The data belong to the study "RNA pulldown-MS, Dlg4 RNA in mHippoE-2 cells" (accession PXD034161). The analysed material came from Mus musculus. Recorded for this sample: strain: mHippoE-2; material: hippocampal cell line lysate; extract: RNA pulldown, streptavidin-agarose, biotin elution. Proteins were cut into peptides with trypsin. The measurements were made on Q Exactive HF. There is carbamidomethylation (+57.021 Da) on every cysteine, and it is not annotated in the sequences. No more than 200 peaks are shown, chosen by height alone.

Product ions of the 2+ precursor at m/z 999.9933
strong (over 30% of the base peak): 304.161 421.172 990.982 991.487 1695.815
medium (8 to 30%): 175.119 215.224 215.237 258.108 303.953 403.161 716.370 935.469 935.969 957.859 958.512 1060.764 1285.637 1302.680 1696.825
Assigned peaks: 175.119 [y1] | 304.161 [y2] | 935.469 [y15^2] | 258.108 [b2] | 421.172 [b3] | 1695.815 [b14] | 1285.637 [y11-17] | 403.161 [b3-18] | 990.982 [p-18^2] | 935.969 [y15^2 iso1] | 991.487 [p-18^2 iso1] | 1696.825 [b14 iso1]
Shortlist:
1) EQYIYPTIVSTERDER - 0.90
PTMs: none | Theoretical neutral mass: 1997.9694 Da | Precursor mass error: +1.3 ppm | Backbone bonds with an ion: 5 of 15 | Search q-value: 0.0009 | Protein match: Pseudouridylate synthase 1 homolog (Pus1, Q9WU56) | Position in protein: 366-381 | Precursor neutral mass: 1997.972 Da